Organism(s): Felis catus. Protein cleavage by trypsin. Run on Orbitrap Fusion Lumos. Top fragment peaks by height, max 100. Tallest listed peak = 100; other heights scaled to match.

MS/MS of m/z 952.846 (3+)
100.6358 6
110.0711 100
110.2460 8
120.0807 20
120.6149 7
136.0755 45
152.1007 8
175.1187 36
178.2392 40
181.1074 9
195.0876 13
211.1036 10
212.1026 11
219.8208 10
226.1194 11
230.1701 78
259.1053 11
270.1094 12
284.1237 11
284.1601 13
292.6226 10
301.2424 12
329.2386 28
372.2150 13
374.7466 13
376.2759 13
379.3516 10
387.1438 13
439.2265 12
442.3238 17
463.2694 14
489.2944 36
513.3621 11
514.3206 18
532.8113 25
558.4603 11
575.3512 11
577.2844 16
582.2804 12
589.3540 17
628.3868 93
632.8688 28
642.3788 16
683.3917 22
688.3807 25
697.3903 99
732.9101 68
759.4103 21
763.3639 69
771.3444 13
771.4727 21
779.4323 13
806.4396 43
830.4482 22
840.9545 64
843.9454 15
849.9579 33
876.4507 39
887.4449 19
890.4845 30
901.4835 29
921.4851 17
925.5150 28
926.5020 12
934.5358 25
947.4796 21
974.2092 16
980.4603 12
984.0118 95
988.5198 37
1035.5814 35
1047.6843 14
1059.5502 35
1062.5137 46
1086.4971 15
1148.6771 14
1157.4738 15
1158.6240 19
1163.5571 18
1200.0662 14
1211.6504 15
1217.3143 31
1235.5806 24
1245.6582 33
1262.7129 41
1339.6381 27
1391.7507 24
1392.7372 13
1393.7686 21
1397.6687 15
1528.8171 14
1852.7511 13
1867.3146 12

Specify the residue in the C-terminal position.
It is arginine (R).

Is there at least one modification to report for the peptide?
Yes. What should be reported: a TMT 6/10/11-plex tag on the N-terminus and a TMT 6/10/11-plex tag on K1.

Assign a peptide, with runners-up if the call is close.
1. (tmt)-K(tmt)NFESLSEAFSVASAAAALSQNR | near certain, 99%

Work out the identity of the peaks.
120.0807 is immonium F | 175.1187 is y1 | 230.1701 is whole tag | 489.2944 is b4(2+) | 532.8113 is b5(2+) | 589.3540 is b6(2+) | 632.8688 is b7(2+) | 688.3807 is y6 | 697.3903 is b8(2+) | 732.9101 is b9(2+) | 759.4103 is y7 | 806.4396 is b10(2+) | 830.4482 is y8 | 840.9545 is b11-H2O(2+) | 849.9579 is b11(2+) | 890.4845 is b12-H2O(2+) | 901.4835 is y9 | 926.5020 is b13-NH3(2+) | 988.5198 is y10 | 1059.5502 is y11 | 1158.6240 is y12 | 1211.6504 is b20-H2O(2+) | 1245.6582 is y13 | 1392.7372 is y14 | 1393.7686 is b8

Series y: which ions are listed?
y1, y6, y7, y8, y9, y10, y11, y12, y13 and y14.

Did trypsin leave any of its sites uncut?
1 altogether: after K1.

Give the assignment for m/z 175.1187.
The peak at m/z 175.1187 is y1: the last residue (R), charge 1+.